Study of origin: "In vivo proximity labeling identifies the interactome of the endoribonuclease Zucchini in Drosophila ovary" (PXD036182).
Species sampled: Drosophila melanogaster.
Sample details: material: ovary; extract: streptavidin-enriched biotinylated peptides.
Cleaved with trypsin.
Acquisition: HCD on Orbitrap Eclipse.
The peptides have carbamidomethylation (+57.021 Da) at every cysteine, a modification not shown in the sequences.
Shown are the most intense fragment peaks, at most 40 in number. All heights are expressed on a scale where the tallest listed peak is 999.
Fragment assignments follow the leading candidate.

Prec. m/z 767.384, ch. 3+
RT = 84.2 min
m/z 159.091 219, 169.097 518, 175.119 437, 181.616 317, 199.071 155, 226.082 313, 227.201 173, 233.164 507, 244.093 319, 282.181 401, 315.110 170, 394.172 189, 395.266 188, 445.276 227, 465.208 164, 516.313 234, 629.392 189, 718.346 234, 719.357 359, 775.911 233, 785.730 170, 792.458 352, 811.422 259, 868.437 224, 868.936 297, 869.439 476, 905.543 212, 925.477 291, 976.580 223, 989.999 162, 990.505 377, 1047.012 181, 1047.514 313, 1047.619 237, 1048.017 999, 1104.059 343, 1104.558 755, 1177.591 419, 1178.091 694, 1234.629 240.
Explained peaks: 159.091 is immonium W; 445.276 is y4; 516.313 is y5; 629.392 is y6; 792.458 is y7; 905.543 is y8; 976.580 is y9; 1047.619 is y10
Peptide matches: {"GGCVDSSYQWLAALYIALGQK": "very likely"}
Modifications: only the fixed ones
Elemental formula: C104H158N26O31S
Calculated monoisotopic mass: 2299.1307 Da
Matched intensity: 15%
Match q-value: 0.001
Protein's organism: Drosophila melanogaster
Measured neutral mass: 2299.130 Da
Residues whose order the peaks leave open: G1-L11, L18-K21